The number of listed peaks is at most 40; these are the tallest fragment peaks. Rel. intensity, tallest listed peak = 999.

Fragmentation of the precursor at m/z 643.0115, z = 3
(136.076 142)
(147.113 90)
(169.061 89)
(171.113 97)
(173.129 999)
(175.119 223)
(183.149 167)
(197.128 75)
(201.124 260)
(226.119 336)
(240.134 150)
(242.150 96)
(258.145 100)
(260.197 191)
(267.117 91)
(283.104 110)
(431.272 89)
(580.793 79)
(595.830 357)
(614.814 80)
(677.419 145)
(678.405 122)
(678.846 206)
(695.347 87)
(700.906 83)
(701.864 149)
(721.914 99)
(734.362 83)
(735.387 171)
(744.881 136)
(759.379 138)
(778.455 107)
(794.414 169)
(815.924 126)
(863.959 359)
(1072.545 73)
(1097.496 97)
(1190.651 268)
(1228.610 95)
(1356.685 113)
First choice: TVGSLIGAGVC(+57.02)HRFPDLK
ID confidence: 0.90
Other contenders: none found
PTMs: carbamidomethylation on C11
Molecular formula: C85H139N25O24S
Monoisotopic mass: 1926.0146 Da
Mass error: -1.0 ppm
Share of listed intensity explained: 45%
Cleavages seen: 8 of 17
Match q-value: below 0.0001
Taxon: Frankia alni
Measured neutral mass: 1926.013 Da
Order taken from the database: T1-V2, S4-L5, G7-A8, G9-V10, C11-D16
Matched peaks: y1 at 147.113 | IG internal at 171.113 | a2 at 173.129 | b2 at 201.124 | b3-H2O at 240.134 | IGA internal at 242.150 | b3 at 258.145 | y2 at 260.197 | y10^2 at 614.814 | y12^2 at 678.846 | y13^2 at 735.387 | y16^2 at 863.959 | y8 at 1072.545 | y12 at 1356.685

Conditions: Organism of origin: Frankia alni ACN14a. Experimental condition: strain: ACN14a. Enzyme: trypsin. Mass spectrometer: Q Exactive.